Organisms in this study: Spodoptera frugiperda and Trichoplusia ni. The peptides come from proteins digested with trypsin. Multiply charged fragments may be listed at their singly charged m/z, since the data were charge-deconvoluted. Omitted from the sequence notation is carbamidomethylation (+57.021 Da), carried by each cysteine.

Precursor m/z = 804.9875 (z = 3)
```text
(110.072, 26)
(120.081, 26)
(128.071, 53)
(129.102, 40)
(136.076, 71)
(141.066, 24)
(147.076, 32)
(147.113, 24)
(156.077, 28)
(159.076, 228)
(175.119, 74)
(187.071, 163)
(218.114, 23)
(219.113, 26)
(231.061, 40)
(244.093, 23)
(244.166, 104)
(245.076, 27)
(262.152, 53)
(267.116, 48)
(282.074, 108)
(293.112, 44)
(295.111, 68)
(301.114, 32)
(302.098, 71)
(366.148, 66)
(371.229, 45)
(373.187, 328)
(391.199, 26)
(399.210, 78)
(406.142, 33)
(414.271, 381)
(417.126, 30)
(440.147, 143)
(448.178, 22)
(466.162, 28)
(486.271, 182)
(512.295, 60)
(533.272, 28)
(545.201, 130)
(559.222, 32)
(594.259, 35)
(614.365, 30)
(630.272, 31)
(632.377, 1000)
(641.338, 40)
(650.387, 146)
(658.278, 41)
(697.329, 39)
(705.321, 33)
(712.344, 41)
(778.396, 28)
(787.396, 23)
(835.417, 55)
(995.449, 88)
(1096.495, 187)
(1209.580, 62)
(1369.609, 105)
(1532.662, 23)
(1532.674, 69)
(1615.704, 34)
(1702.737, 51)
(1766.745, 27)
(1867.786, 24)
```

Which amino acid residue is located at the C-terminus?
R = arginine.

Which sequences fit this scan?
DADDETSM[Oxidation]YCITCGHEIHSR
Probability correct: 99%
Not ruled out: none

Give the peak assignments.
175.119 → y1
262.152 → y2
399.210 → y3
512.295 → y4
641.338 → y5
778.396 → y6
835.417 → y7
995.449 → y8
1096.495 → y9
1209.580 → y10
1369.609 → y11
1532.674 → y12
1766.745 → y14
1867.786 → y15
187.071 → b2
302.098 → b3
417.126 → b4
1615.704 → y13-64
1702.737 → y14-64
159.076 → a2
110.072 → H immonium
136.076 → Y immonium

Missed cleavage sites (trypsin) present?
No.

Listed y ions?
y1, y2, y3, y4, y5, y6, y7, y8, y9, y10, y11, y12, y14 and y15.

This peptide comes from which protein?
CXXC-type zinc finger protein 1 (SFRICE_012009, A0A2H1VI00, Spodoptera frugiperda), residues 129 to 148 (other genes whose proteins hold it: 3).